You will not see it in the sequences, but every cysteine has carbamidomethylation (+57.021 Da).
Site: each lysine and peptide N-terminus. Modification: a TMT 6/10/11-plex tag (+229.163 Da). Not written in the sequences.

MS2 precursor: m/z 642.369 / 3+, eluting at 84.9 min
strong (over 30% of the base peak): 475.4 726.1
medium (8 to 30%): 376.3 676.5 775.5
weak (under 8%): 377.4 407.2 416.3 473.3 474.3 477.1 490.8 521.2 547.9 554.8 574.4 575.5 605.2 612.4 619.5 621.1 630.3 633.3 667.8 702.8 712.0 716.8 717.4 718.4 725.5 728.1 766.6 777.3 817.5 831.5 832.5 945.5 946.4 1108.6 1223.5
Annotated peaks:
mz,ion
726.1,b10^2+
475.4,y2
775.5,b11^2+
376.3,y1
676.5,b9^2+
554.8,b7^2+
574.4,y3
945.5,b6
831.5,b5
612.4,b8^2+
817.5,y5
1108.6,b7
377.4,y1 iso1
946.4,b6 iso1
832.5,b5 iso1
575.5,y3 iso1
Potential peptides:
- YPDILNYDQVVK, probability 0.99
PTMs: only the fixed ones | Calculated monoisotopic mass: 1924.0712 Da | Matched intensity: 81% | Bond coverage: 7 of 11 | Organism: Escherichia coli | Measured neutral mass: 1924.085 Da | Peptide ends: one end was not made by the enzyme | Stretches of unproven order: Y1-L5

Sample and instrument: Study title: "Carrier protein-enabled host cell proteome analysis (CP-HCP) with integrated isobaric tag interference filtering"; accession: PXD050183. Material from Escherichia coli was analysed. Conditions of this sample: strain: DH5-alpha; material: cell lysate digest; medium: LB broth. For digestion, trypsin was used. These are CID spectra acquired on Orbitrap Fusion. Fragment tolerance: 0.5 m/z.